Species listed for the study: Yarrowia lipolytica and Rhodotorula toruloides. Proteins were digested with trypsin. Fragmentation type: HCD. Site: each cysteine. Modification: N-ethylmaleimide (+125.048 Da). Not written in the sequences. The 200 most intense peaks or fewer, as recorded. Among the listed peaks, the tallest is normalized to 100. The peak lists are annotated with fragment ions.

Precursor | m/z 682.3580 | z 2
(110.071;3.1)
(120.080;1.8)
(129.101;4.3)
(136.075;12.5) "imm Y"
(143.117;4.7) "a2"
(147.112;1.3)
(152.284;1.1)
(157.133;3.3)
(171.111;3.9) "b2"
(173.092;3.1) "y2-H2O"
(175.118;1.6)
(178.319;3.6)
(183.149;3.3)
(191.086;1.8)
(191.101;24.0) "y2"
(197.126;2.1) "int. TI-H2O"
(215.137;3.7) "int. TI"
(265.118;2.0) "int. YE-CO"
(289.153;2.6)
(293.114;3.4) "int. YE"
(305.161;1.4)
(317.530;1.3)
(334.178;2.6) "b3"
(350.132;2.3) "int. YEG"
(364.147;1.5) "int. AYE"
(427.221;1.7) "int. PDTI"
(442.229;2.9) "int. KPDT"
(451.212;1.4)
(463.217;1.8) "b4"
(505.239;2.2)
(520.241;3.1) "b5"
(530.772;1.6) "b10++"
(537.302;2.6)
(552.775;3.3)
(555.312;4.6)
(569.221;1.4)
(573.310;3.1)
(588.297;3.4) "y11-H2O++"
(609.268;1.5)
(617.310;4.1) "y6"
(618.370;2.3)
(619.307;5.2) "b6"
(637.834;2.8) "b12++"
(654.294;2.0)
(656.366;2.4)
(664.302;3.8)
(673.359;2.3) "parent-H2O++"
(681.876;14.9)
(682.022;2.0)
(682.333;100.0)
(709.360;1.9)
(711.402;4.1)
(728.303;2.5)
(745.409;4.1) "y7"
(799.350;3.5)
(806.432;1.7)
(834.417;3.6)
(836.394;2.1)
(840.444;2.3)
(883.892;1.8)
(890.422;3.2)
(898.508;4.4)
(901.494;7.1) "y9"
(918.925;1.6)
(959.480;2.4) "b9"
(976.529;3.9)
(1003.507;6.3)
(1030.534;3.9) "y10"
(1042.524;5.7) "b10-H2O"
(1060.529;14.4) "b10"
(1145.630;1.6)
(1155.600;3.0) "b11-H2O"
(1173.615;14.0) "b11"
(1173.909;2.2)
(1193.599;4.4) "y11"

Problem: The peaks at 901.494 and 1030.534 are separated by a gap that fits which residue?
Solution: Between the peaks lies a gap of 129.040, matching glutamate (E), for which the residue mass is 129.043.

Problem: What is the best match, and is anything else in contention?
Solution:
* VAYEGVKPDTITA (0.99)